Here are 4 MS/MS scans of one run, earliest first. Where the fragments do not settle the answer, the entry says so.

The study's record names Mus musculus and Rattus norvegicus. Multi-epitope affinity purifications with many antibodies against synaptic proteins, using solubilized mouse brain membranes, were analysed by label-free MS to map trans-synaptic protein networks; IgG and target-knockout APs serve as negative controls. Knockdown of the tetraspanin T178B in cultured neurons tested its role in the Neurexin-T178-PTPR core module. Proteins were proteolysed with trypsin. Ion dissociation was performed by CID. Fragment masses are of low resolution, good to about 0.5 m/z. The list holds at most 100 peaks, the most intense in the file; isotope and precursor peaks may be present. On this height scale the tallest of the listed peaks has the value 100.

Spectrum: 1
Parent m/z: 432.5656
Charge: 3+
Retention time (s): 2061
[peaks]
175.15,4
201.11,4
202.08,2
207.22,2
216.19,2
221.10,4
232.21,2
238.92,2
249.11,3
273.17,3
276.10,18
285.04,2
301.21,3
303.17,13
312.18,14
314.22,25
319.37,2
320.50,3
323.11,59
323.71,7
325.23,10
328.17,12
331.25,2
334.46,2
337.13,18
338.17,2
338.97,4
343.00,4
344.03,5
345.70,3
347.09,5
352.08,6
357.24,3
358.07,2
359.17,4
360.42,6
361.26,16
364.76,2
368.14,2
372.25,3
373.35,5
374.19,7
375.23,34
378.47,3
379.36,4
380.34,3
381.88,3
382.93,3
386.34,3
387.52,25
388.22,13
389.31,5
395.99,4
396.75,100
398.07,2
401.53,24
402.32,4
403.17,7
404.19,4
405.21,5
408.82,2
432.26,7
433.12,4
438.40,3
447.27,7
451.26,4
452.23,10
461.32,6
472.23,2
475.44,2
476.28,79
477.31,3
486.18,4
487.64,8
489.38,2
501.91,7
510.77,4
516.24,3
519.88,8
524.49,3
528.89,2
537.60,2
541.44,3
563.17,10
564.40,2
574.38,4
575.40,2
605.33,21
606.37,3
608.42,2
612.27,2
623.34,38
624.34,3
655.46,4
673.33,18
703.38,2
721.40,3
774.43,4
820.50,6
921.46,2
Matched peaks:
mz,ion
175.15,y1
276.10,y2
303.17,y5-18(2+)
312.18,y5(2+)
328.17,b6-18(2+)
337.13,b6(2+)
357.24,y3-18
375.23,y3
451.26,y7(2+)
452.23,b8-18(2+)
476.28,y4
477.31,y4 M+1
605.33,y5-18
606.37,y5-18 M+1
623.34,y5
624.34,y5 M+1
673.33,b6
820.50,b7
921.46,b8
Peptide call: ALLPFMM[+15.9949]TVTR
Confidence: 99%

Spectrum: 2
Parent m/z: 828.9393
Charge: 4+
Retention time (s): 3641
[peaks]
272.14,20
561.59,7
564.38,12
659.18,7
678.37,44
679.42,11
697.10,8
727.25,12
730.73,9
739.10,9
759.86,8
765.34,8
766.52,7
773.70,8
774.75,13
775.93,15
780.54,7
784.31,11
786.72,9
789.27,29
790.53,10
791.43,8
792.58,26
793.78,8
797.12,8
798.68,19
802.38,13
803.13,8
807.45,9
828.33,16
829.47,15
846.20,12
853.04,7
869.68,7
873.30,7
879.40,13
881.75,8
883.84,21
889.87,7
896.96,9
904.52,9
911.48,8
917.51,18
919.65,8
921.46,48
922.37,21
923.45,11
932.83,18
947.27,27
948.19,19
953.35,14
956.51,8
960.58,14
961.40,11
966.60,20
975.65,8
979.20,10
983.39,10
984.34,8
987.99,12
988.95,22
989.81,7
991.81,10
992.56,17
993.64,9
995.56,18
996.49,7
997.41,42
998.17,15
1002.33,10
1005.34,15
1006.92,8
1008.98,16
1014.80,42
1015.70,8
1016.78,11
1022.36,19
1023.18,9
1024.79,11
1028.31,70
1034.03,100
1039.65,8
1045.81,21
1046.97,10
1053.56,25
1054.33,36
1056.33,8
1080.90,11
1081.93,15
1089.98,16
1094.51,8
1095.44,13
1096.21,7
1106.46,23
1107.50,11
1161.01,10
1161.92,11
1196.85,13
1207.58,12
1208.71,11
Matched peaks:
mz,ion
272.14,y2
561.59,b10(2+)
564.38,y4
678.37,y5
679.42,y5 M+1
807.45,y6
879.40,b8 or b23(3+)
883.84,b15(2+)
921.46,y7
922.37,y7 M+1
992.56,y8
997.41,b17(2+)
1014.80,b26(3+)
1034.03,y26(3+)
1053.56,b18(2+)
1106.46,y9
1107.50,y9 M+1
1161.01,y19(2+) or b20(2+)
1196.85,b21(2+)
1207.58,y10
1208.71,y10 M+1
Peptide call: TINSPLRPNQVIRFEKVITNANENYEPR
Confidence: 99%

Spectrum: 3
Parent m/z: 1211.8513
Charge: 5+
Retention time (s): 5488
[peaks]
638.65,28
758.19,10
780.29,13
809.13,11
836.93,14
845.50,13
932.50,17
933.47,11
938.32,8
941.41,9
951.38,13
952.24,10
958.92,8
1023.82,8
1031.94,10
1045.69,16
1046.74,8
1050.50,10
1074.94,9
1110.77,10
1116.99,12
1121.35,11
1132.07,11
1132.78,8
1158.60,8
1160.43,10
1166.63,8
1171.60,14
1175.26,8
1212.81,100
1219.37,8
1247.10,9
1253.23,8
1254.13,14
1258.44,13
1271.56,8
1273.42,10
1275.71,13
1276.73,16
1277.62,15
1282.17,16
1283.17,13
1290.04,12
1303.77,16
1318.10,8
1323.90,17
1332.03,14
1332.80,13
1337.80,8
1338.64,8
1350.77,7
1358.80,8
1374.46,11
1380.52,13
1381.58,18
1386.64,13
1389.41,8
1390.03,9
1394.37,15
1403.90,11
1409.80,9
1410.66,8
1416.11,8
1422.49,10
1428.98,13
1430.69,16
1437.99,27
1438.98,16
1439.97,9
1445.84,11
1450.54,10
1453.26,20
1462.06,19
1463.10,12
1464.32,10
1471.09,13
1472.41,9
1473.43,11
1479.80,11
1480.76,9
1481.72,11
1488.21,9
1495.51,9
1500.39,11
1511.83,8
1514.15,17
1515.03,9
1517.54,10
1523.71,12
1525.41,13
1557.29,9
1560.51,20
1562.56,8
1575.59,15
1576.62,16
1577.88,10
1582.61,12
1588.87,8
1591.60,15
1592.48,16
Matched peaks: no assignments
Peptide call: unassigned

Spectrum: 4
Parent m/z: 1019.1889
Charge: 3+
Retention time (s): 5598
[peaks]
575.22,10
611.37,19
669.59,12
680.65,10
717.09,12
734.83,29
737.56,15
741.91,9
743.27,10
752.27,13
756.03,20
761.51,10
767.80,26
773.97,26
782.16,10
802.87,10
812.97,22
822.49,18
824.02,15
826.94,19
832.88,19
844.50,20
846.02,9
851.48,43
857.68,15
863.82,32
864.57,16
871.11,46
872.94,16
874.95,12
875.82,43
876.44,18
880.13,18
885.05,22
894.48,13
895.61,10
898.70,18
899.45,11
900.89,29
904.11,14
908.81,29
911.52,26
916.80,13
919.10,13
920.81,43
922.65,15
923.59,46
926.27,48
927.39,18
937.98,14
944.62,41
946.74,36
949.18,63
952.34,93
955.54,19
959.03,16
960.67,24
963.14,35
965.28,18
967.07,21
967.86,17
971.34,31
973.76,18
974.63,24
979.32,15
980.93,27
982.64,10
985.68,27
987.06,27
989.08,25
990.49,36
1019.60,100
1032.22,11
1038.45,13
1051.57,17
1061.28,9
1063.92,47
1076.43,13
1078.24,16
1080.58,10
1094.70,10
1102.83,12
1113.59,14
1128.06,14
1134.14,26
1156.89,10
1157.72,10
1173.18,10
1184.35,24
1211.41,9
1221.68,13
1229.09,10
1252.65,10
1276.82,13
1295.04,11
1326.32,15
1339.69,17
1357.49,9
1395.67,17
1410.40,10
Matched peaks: no assignments
Peptide call: not identified